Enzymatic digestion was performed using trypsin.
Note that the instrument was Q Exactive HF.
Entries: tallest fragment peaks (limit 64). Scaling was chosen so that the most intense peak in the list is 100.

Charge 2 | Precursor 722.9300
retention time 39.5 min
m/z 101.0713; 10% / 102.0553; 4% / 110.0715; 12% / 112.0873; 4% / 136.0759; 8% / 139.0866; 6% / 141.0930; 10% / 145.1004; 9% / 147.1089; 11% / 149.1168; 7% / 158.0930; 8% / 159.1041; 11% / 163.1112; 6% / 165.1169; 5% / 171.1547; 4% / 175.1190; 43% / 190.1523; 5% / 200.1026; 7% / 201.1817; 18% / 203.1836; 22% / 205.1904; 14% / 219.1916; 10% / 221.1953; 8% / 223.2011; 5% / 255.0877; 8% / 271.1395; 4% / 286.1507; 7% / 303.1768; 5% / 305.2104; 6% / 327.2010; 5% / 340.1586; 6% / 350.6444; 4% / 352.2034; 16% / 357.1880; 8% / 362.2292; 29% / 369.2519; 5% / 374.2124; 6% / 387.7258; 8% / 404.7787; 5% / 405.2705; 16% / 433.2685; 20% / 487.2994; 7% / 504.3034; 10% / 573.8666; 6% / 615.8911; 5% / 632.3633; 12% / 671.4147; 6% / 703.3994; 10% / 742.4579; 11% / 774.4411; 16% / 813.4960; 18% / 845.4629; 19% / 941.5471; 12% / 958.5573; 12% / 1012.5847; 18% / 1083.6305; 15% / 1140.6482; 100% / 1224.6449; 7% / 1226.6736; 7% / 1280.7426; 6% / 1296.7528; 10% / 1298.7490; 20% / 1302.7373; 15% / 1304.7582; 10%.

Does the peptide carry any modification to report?
Yes. Reportable: an iTRAQ 8-plex tag on the N-terminus.

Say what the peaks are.
- 175.1190: y1 +R
- 303.1768: y2 +Q
- 374.2124: y3 +A
- 487.2994: y4 +L
- 671.4147: y6 +AI
- 742.4579: y7 +A
- 813.4960: y8 +A
- 941.5471: y9 +Q
- 1012.5847: y10 +A
- 1083.6305: y11 +A
- 362.2292: b1 +[iTRAQ8plex]-G
- 433.2685: b2 +A
- 504.3034: b3 +A
- 632.3633: b4 +Q
- 703.3994: b5 +A
- 774.4411: b6 +A
- 845.4629: b7 +A
- 958.5573: b8 +I
- 158.0930: y1-NH3
- 286.1507: y2-NH3
- 357.1880: y3-NH3
- 405.2705: a2
- 200.1026: int AQ
- 271.1395: int AAQ
- 327.2010: int AAAI
- 101.0713: Q immonium
- 112.0873: R-NH3 immonium
- 305.2104: intact tag

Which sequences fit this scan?
#1 [iTRAQ8plex]-GAAQAAAILAQR - near certain

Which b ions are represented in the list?
b1, b2, b3, b4, b5, b6, b7 and b8.

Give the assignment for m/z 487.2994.
The m/z 487.2994 peak is y4, meaning the last 4 residues (LAQR), charge 1+.